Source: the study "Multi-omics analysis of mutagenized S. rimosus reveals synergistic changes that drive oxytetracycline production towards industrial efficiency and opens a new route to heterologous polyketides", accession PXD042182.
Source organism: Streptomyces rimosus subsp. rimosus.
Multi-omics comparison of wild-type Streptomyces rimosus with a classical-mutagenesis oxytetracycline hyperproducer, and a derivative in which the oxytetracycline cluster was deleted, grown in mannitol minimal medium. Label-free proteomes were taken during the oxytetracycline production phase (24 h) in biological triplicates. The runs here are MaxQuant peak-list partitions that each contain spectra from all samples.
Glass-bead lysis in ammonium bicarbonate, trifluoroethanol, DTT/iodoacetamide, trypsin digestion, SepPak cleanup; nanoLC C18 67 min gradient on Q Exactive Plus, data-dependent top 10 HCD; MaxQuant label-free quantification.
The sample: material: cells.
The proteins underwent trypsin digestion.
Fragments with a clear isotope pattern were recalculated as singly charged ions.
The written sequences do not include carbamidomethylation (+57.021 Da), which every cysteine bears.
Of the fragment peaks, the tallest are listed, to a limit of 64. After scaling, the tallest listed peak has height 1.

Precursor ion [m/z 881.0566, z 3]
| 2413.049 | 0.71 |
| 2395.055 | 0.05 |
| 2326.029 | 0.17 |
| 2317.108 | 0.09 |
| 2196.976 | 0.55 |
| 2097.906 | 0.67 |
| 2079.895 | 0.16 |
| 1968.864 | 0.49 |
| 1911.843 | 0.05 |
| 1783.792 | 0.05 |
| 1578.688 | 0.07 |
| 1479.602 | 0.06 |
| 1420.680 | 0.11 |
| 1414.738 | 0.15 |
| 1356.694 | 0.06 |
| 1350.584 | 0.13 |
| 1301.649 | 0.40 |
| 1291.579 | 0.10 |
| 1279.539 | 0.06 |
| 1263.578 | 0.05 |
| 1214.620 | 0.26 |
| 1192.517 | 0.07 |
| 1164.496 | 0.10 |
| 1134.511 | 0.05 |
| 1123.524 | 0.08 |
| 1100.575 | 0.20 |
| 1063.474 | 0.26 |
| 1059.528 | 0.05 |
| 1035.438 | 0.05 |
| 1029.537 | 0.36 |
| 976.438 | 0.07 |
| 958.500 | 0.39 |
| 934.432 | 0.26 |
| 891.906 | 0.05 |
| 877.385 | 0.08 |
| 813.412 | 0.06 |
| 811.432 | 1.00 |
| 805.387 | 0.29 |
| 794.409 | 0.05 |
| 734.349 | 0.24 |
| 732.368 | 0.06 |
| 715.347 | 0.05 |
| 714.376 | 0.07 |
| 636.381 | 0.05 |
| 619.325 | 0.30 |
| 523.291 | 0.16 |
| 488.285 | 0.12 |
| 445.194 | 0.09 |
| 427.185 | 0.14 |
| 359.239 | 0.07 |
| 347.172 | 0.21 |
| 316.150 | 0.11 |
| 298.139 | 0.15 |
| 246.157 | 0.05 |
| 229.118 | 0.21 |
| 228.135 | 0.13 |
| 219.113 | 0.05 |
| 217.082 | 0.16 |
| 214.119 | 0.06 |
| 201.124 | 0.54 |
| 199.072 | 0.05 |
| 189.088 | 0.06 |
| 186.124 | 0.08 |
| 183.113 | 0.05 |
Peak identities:
- 246.157: y2
- 359.239: y3
- 488.285: y4
- 619.325: y5
- 734.349: y6
- 805.387: y7
- 934.432: y8
- 1063.474: y9
- 1192.517: y10
- 1279.539: y11
- 1350.584: y12
- 891.906: y15^2
- 1911.843: y16
- 1968.864: y17
- 2097.906: y18
- 2196.976: y19
- 2326.029: y20
- 2413.049: y21
- 1263.578: y22^2
- 229.118: b2
- 316.150: b3
- 445.194: b4
- 1291.579: b11
- 1578.688: b14
- 2079.895: y18-18
- 2395.055: y21-18
- 298.139: b3-18
- 427.185: b4-18
- 201.124: a2
- 189.088: int SE-28
- 199.072: int SE-18
- 217.082: int SE
Best hit: DLSEVEGERFEASEEEADMELAR (confident, 99%)
Mods: none
Molecular formula: C108H169N29O46S
Theoretical neutral mass: 2640.1497 Da
Intensity explained: 58%
Backbone bonds with an ion: 19 of 22
Species: Streptomyces rimosus
Measured neutral mass: 2640.148 Da